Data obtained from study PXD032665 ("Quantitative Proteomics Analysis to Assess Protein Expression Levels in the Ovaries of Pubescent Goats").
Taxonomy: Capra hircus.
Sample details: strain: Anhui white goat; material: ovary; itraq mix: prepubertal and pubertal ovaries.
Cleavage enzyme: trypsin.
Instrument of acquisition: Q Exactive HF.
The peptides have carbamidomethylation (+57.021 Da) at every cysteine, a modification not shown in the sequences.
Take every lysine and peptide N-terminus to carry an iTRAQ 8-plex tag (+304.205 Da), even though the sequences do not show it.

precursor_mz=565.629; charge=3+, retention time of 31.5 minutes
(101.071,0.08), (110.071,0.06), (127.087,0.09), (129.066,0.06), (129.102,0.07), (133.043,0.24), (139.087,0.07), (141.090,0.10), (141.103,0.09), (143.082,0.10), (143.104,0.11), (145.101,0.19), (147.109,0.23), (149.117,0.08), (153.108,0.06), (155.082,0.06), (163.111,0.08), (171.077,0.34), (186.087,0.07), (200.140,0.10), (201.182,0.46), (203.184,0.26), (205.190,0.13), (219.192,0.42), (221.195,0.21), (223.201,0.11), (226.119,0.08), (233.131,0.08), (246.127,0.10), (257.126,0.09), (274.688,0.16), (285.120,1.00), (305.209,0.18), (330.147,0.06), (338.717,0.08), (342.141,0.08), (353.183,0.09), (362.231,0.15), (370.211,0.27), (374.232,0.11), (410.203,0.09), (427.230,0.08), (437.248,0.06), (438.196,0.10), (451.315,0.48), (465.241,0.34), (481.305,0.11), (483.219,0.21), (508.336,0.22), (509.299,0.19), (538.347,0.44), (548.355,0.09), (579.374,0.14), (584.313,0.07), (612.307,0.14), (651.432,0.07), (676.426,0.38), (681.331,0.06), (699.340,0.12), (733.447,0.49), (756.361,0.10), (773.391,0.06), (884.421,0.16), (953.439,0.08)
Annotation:
  451.315 y1
  538.347 y2
  651.432 y3
  465.241 b1
  612.307 b2
  699.340 b3
  756.361 b4
  884.421 b5
  681.331 b3-H2O
  437.248 a1
  584.313 a2
  101.071 imm Q
  133.043 imm C(cam)
  305.209 cleaved tag
Sequences that fit:
1) CFSGQCISK (secure, 99%)
PTMs: only the fixed ones | Chemical formula: C58[13C]14H119N19[15N]2O21S2 | Explained intensity: 24% | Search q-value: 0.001 | From protein: Complement component C7 (C7, A0A452EW20) | Protein positions: 91-99 | Organism: Capra hircus | Residues the ladder does not order: none